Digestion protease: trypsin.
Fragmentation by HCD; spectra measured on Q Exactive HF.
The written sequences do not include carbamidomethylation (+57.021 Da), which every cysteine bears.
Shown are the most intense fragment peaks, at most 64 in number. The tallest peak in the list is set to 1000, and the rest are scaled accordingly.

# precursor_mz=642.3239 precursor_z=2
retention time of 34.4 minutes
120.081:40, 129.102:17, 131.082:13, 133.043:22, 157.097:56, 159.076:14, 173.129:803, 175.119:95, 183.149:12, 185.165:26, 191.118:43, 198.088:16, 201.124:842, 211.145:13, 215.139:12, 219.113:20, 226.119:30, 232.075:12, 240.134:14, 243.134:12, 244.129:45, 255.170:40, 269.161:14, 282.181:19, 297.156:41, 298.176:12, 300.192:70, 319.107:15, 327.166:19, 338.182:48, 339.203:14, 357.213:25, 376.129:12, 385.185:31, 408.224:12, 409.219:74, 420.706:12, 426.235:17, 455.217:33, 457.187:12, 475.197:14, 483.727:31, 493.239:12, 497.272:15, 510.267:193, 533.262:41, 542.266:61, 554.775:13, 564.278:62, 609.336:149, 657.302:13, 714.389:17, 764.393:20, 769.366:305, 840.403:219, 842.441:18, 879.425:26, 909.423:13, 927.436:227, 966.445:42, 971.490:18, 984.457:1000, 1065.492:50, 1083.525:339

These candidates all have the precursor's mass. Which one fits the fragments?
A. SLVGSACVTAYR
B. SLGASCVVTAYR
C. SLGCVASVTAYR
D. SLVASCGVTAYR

It is A, SLVGSACVTAYR.

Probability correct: 99%
Assigned peaks:
129.102,VG-CO internal
131.082,SA-CO internal
133.043,C(cam) immonium
157.097,VG internal
159.076,SA internal
173.129,a2
175.119,y1
201.124,b2
226.119,VGS-H2O internal
232.075,AC internal
244.129,VGS internal
282.181,b3-H2O
300.192,b3
319.107,SAC internal
338.182,y2
339.203,b4-H2O
357.213,b4
376.129,GSAC internal
385.185,y6++
409.219,y3
420.706,y7++
426.235,b5-H2O
455.217,y8-H2O++
483.727,y9-H2O++
493.239,y4-NH3
497.272,b6-H2O
510.267,y4
533.262,y10-H2O++
542.266,y10++
609.336,y5
657.302,b7-H2O
769.366,y6
840.403,y7
909.423,y8-H2O
927.436,y8
966.445,y9-H2O
984.457,y9
1083.525,y10